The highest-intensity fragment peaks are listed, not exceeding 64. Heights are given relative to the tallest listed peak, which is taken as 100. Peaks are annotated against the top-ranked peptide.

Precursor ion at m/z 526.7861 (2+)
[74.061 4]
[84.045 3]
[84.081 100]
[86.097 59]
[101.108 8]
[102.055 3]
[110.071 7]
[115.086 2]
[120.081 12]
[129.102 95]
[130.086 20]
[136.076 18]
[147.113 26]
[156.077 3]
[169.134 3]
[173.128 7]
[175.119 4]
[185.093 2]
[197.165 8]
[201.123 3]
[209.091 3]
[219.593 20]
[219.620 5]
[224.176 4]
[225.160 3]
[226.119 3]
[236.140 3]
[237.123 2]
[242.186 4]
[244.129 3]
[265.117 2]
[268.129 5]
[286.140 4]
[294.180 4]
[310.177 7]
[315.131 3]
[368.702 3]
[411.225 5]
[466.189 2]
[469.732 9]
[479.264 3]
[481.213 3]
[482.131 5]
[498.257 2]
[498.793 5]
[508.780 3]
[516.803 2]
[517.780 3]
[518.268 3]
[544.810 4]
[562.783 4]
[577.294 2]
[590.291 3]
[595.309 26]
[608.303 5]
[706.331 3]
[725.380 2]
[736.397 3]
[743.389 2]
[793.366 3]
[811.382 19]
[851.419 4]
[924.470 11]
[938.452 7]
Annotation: 74.06 = imm T; 84.05 = imm E-H2O; 84.08 = imm K-NH3; 86.10 = imm L/I; 101.11 = a1; 102.06 = imm E; 129.10 = y1-H2O; 130.09 = y1-NH3; 136.08 = imm Y; 147.11 = y1; 224.18 = b2-H2O; 225.16 = b2-NH3; 242.19 = b2; 268.13 = int. PST-H2O; 286.14 = int. PST; 310.18 = y2; 411.23 = y3; 498.26 = y4; 517.78 = parent-H2O 2+; 518.27 = parent-NH3 2+; 577.29 = y5-H2O; 595.31 = y5; 706.33 = y6-H2O; 725.38 = b7-H2O; 743.39 = b7; 793.37 = y7-H2O; 811.38 = y7; 924.47 = y8
Interpretation: KLSEPSTYK - confident, 99%
PTMs: none
Chemical formula: C47H77N11O16
Share of listed intensity explained: 73%
Bonds covered: 7 of 8
Protein match: Endoplasmin, putative (PF3D7_1222300, Q8I0V4)
Protein's organism: Plasmodium falciparum
Precursor neutral mass: 1051.558 Da
Order not shown by the fragments: S3-E4

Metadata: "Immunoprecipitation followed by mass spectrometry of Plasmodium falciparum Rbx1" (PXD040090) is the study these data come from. The sample is from Plasmodium falciparum 3D7. Interaction partners of the Plasmodium falciparum RING-box protein Rbx1 were identified by Myc-Trap immunoprecipitation from parasites episomally expressing myc-tagged PfRbx1. Wild type D10 parasites processed the same way served as the control, with three experiments each. Conditions of this sample: genotype: episomal PfRbx1-myc expression; treatment: Myc-Trap immunoprecipitation; extract: anti-Myc immunoprecipitate eluate. Digest: trypsin. The instrument in this experiment was Q Exactive HF; ions were fragmented by HCD.